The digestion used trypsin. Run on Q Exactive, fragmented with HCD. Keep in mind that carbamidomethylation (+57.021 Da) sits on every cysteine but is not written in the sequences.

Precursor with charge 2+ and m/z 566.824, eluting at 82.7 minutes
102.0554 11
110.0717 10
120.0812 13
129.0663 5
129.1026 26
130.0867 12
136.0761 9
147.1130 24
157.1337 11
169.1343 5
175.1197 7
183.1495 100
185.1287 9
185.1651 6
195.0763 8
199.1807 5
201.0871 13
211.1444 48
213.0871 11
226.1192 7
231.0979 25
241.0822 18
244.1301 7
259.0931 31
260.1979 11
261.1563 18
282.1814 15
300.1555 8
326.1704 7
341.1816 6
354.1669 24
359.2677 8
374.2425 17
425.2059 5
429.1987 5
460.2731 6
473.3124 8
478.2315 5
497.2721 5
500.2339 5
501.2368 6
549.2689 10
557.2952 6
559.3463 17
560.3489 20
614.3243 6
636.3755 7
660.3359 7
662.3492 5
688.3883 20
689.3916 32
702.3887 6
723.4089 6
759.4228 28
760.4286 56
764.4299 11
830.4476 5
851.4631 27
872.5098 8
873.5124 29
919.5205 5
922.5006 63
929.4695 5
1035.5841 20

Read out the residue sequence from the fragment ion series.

The neutral mass is 1131.633 Da for the 2+ precursor at m/z 566.824.

Series: y; read from: C-terminus; start: water plus a proton (19.018):
y1 147.1130: +128.0952 = K
y2 261.1563: +114.0433 = N
y3 374.2425: +113.0862 = L/I
y4 473.3124: +99.0699 = V
y5 636.3755: +163.0631 = Y
y 764.4299: +128.0544 = a gap that could be Q, or A + G
y 851.4631: +87.0332 = S
y 922.5006: +71.0375 = A
y 1035.5841: +113.0835 = L/I
Step from the last y ion to MH+: 97.06 = P

b series, read from the N-terminus, beginning at a proton (1.007):
b2 211.1444: +210.1371 = a gap that could be L/I + P
b3 282.1814: +71.0370 = A
b 497.2721: +215.0907 = a gap that could be N + T, or Q + S
b 660.3359: +163.0638 = Y

Sequence with mass gaps: PLAS<gap 128.0544>YVLNK. I and L are not distinguished.

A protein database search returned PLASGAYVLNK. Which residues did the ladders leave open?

GA weighs 128.059, for the gap of 128.0544.
Calculated mass 1131.629 Da; observed 1131.633 Da.

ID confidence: high
Fragment matches: 129.07 (GA internal), 129.10 (y1-H2O), 130.09 (y1-NH3), 136.08 (imm. Y), 147.11 (y1), 157.13 (LA-CO internal), 183.15 (a2), 185.13 (LA internal), 211.14 (b2), 244.13 (y2-NH3), 261.16 (y2), 282.18 (b3), 374.24 (y3), 473.31 (y4), 497.27 (b6), 636.38 (y5), 660.34 (b7), 764.43 (y7), 851.46 (y8), 922.50 (y9), 1035.58 (y10)